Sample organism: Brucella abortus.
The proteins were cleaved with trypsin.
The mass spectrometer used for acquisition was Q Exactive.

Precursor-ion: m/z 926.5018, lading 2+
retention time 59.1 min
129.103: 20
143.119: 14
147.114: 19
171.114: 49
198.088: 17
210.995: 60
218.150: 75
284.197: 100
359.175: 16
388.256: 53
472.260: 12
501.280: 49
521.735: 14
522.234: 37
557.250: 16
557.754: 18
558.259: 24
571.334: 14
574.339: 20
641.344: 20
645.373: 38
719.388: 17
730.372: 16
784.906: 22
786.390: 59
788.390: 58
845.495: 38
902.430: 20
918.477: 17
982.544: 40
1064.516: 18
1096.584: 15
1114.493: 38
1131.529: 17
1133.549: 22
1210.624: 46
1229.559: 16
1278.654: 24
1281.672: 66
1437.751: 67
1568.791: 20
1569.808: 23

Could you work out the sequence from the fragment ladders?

The precursor, m/z 926.5018 with charge state 2+, has neutral mass 1850.989 Da.

The y ladder begins at 19.018 (water plus a proton) and is read from the C-terminus:
y1 147.114: +128.096 = K
y2 218.150: +71.036 = A
y4 388.256: +170.106 = a gap, perhaps A + V, or G + L/I
y5 574.339: +186.083 = W
y6 645.373: +71.034 = A
y8 845.495: +200.122 = a gap, perhaps L/I + S, or T + V
y9 982.544: +137.049 = H
y10 1096.584: +114.040 = N
y11 1210.624: +114.040 = N
y12 1281.672: +71.048 = A
y14 1437.751: +156.079 = a gap, perhaps G + V
y15 1568.791: +131.040 = M
MH+ minus the last y ion: 283.21 = an open gap

In the b series, reading runs from the N-terminus and begins at a proton (1.007):
b2 171.114: +170.107 = a gap, perhaps A + V, or G + L/I
b3 284.197: +113.083 = L/I
b5 472.260: +188.063 = a gap, perhaps G + M, or S + T
b6 571.334: +99.074 = V
b? 1278.654: +707.320 = an open gap

The complement of y 1437.751 lies 57.01 from b 472.260: G

What the steps support is (170.107 Da)LMGVANNH(200.122 Da)AW(170.106 Da)AK; they leave the rest open. Each L may be isoleucine.

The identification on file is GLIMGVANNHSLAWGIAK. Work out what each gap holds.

170.107: GL, 170.106 by calculation
200.122: SL, 200.116 by calculation
170.106: GI, 170.106 by calculation
Total: 1850.983 Da calculated, 1850.989 Da from the precursor.

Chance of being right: 99%
Fragment ions:
y(1)-18	129.103
a(2)	143.119
y(1)	147.114
b(2)	171.114
y(2)	218.150
b(3)	284.197
internal MGVA	359.175
y(4)	388.256
b(5)	472.260
b(6)	571.334
y(5)	574.339
y(12)^2	641.344
y(6)	645.373
y(14)^2	719.388
y(15)^2	784.906
y(8)	845.495
y(9)	982.544
y(10)	1096.584
y(11)	1210.624
b(13)	1278.654
y(12)	1281.672
y(14)	1437.751
y(15)	1568.791